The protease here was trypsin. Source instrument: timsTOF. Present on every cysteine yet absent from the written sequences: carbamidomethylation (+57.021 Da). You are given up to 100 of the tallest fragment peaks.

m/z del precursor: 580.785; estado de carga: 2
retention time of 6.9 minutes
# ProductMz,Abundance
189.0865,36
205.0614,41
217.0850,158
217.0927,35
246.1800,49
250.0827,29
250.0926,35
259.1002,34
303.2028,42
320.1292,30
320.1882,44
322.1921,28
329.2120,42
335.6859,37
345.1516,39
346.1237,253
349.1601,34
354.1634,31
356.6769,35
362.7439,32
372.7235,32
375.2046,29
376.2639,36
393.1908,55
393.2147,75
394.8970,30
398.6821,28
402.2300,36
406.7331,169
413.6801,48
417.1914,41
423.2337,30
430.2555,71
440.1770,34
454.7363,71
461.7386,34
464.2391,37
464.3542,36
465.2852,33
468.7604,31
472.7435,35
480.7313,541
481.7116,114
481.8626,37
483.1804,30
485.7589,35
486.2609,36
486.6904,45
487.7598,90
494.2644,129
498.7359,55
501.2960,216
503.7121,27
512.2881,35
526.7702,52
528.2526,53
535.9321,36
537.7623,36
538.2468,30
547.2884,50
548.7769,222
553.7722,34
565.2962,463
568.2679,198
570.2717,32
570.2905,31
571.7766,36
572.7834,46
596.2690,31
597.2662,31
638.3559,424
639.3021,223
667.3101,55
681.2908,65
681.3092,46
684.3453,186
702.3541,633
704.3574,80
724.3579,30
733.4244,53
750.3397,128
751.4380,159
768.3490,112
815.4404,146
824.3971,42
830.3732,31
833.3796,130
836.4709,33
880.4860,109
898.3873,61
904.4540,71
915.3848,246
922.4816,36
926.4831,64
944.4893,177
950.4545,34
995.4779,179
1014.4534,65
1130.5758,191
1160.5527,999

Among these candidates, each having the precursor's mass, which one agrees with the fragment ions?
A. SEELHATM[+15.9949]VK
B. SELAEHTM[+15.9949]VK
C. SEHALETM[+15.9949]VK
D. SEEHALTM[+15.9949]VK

Final answer: A, SEELHATM[+15.9949]VK. Matching b and y ions: 15 for A, 10 for B, 10 for C and 13 for D.

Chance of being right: 99%
Interpreted peaks: a2 at 189.09 | b2 at 217.09 | y2 at 246.18 | internal ATM[+15.9949] at 320.13 | b3 at 346.12 | y3-H2O at 375.20 | y3 at 393.21 | internal LHAT at 423.23 | y8-NH3++ at 464.24 | y8++ at 472.74 | y4 at 494.26 | b9-H2O++ at 498.74 | y5-H2O at 547.29 | y5 at 565.30 | a5 at 568.27 | prec-H2O++ at 571.78 | b5 at 596.27 | y6-CH4SO at 638.36 | b6 at 667.31 | y6-H2O at 684.35 | y6 at 702.35 | b7-H2O at 750.34 | b7 at 768.35 | y7 at 815.44 | y8-CH4SO at 880.49 | b8 at 915.38 | y8-H2O at 926.48 | y8 at 944.49 | b9-CH4SO at 950.45 | b9 at 1014.45 | prec at 1160.55